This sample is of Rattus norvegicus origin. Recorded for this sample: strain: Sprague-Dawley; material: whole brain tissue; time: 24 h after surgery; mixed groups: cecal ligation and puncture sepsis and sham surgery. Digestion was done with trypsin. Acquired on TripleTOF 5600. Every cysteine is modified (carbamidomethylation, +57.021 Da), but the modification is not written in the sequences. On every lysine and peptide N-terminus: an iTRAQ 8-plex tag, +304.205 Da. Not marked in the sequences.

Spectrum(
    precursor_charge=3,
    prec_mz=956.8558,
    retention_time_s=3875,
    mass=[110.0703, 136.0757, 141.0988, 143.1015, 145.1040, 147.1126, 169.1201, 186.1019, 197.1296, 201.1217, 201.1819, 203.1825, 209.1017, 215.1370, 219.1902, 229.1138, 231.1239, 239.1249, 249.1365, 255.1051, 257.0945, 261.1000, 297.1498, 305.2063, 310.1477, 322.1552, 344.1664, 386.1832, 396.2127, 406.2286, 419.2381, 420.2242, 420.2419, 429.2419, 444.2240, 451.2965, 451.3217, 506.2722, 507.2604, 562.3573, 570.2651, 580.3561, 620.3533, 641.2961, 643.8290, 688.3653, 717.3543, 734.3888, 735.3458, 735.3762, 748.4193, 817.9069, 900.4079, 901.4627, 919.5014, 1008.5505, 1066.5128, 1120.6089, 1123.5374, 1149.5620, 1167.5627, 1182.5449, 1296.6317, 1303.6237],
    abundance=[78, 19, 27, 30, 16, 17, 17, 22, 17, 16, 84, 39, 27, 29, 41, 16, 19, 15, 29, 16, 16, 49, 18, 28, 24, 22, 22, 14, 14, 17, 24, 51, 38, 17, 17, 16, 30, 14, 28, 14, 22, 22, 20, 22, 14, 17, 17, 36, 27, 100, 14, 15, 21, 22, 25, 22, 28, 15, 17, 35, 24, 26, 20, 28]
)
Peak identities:
| m/z | ion |
|---|---|
| 451.3217 | y1+ +K |
| 580.3561 | y2+ +E |
| 420.2419 | b1+ +D |
| 620.3533 | b3+ +SL |
| 735.3762 | b4+ +D |
| 1167.5627 | b8+ |
| 817.9069 | b12++ |
| 562.3573 | y2-H2O+ |
| 901.4627 | b6-H2O+ |
| 1149.5620 | b8-H2O+ |
| 643.8290 | b9-H2O++ |
| 310.1477 | int. THA |
| 386.1832 | int. FTH |
| 444.2240 | int. AMQL |
| 570.2651 | int. PSFTH |
| 110.0703 | imm. H |
Top hit: DSLDPSFTHAMQLLSVEIEK [strong, 90%]
Modified residues: only the fixed ones
Molecular formula: C113[13C]14H206N30[15N]2O40S
Monoisotopic mass: 2867.5200 Da
Intensity explained: 30%
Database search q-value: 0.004
Protein: KH domain-containing, RNA-binding, signal transduction-associated protein 1 (Khdrbs1, Q91V33)
Protein positions: 112-131
Order not fixed by the main ion series: S2-L3, P5-T8, H9-Q12, L13-I18